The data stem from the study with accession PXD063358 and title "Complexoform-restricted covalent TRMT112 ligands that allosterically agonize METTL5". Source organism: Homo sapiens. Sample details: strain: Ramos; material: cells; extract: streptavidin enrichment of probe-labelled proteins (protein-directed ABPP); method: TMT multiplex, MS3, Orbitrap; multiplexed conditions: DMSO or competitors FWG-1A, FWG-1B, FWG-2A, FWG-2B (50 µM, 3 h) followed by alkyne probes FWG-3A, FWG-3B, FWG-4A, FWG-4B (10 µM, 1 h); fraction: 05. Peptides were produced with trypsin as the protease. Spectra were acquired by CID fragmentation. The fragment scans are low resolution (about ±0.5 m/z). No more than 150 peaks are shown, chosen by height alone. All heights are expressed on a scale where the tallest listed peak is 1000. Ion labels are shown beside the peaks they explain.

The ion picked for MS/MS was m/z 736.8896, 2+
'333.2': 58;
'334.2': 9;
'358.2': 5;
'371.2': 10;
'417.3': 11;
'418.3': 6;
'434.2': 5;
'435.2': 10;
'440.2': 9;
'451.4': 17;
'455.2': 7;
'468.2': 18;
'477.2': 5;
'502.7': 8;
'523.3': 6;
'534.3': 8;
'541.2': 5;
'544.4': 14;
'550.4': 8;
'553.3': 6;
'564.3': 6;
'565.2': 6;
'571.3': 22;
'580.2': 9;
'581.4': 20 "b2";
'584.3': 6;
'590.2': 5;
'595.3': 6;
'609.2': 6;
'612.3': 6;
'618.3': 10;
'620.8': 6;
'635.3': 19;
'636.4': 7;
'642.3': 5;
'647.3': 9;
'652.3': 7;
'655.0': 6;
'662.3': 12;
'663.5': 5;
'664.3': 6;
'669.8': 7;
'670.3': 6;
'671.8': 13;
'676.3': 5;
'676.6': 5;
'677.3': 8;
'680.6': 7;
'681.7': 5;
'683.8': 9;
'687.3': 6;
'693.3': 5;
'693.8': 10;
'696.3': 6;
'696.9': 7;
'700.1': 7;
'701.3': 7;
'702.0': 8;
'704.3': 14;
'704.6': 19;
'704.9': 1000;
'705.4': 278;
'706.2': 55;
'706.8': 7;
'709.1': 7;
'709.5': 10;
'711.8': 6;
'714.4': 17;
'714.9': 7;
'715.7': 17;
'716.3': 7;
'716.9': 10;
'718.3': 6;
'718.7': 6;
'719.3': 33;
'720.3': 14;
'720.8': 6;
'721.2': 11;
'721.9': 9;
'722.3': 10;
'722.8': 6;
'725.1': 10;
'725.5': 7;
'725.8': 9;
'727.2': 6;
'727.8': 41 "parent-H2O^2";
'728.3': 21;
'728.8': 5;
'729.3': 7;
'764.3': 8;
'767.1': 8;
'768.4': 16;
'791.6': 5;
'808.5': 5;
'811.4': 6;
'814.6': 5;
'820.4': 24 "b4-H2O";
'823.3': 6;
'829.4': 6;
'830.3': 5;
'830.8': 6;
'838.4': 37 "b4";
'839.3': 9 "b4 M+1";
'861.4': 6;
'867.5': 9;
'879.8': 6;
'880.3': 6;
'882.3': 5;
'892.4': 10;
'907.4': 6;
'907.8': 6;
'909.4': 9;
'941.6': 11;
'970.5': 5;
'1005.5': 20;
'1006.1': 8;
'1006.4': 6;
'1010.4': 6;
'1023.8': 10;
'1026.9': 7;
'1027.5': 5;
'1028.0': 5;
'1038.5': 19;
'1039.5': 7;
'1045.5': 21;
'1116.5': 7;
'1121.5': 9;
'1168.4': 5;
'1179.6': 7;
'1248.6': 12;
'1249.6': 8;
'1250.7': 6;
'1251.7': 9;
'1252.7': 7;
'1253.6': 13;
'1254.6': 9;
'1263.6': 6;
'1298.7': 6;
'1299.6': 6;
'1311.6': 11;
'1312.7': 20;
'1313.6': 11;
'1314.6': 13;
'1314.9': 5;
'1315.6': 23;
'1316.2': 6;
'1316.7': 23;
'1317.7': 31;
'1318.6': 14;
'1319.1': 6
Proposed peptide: [TMTpro]-YIQEAEM[Oxidation]LR
Assignment confidence: very likely
Mods: a TMTpro tag on the N-terminus and oxidation on M7
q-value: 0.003
From protein: Cleavage stimulation factor subunit 1 (CSTF1, Q05048)
Position in protein: 213-221
Precursor neutral mass: 1471.765 Da